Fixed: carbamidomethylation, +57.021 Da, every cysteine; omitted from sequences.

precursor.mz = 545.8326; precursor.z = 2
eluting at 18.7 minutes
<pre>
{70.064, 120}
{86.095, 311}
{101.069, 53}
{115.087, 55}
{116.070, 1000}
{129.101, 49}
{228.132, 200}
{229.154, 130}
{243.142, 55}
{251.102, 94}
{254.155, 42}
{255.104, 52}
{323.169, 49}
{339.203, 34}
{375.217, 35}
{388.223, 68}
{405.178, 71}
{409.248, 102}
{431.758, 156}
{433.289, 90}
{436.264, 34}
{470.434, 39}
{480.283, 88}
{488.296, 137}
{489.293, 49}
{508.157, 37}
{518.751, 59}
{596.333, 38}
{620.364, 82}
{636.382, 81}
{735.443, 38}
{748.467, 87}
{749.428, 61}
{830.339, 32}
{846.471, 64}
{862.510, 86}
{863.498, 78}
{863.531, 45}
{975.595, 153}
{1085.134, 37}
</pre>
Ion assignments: [(116.070, "y1"), (229.154, "y2"), (735.443, "y7"), (863.531, "y8"), (489.293, "y9++"), (228.132, "b2"), (749.428, "b7"), (375.217, "b7++"), (862.510, "b8"), (431.758, "b8++"), (975.595, "b9"), (488.296, "b9++"), (339.203, "b3-NH3"), (243.142, "internal NK"), (323.169, "internal PPQ"), (70.064, "imm(P)"), (86.095, "imm(L/I)"), (101.069, "imm(Q)")]
Interpretation: INKPPQALLP
Confidence in the match: 99%
Mods: none
Elemental formula: C51H87N13O13
Calculated monoisotopic mass: 1089.6546 Da
Precursor mass error: -3.6 ppm
Backbone bonds with an ion: 6 of 9
Source protein: Beta-defensin 136 (F6VL80)
Residues: 64-73
Measured neutral mass: 1089.651 Da

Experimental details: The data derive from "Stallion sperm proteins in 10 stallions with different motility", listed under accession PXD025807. The specimen is from Equus caballus. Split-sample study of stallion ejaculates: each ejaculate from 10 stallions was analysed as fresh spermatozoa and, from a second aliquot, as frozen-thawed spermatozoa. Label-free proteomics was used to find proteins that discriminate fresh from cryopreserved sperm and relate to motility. Sample conditions: material: spermatozoa; method: reversed-phase UHPLC, positive ESI, Q-TOF, auto MS/MS, label-free. The enzyme used for digestion was trypsin. Note that fragmentation was by CID.